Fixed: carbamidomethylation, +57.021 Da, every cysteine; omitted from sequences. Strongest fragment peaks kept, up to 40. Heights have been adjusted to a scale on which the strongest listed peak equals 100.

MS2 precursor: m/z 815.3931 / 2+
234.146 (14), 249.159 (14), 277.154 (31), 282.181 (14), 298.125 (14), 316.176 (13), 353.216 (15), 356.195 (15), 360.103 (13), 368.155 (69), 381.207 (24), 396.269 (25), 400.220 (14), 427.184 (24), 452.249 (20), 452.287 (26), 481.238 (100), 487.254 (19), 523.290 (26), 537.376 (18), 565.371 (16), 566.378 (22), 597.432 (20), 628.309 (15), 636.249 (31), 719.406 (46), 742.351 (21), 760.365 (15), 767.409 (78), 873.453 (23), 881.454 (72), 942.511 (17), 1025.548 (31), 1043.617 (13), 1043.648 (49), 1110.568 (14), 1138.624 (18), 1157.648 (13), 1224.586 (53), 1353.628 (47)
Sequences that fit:
* IYEDDINPFAAFSK (prob. 99%)
Mods: none
Monoisotopic mass: 1628.7722 Da
Precursor mass error: -0.4 ppm
Matched intensity: 38%
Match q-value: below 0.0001
Stretches of unproven order: I1-Y2, P8-F9, S13-K14
What each peak is: 234.146 -> y2, 249.159 -> a2, 277.154 -> b2, 360.103 -> internal EDD, 381.207 -> y3, 452.249 -> y4, 523.290 -> y5, 636.249 -> b5, 767.409 -> y7, 881.454 -> y8, 1224.586 -> y11, 1353.628 -> y12

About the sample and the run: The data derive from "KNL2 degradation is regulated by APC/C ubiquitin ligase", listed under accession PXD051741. This one is from Arabidopsis thaliana. Experimental condition: extract: IgG bead affinity purification, in-gel tryptic digest. Peptides were generated by digestion with trypsin. The peptides were measured on maXis.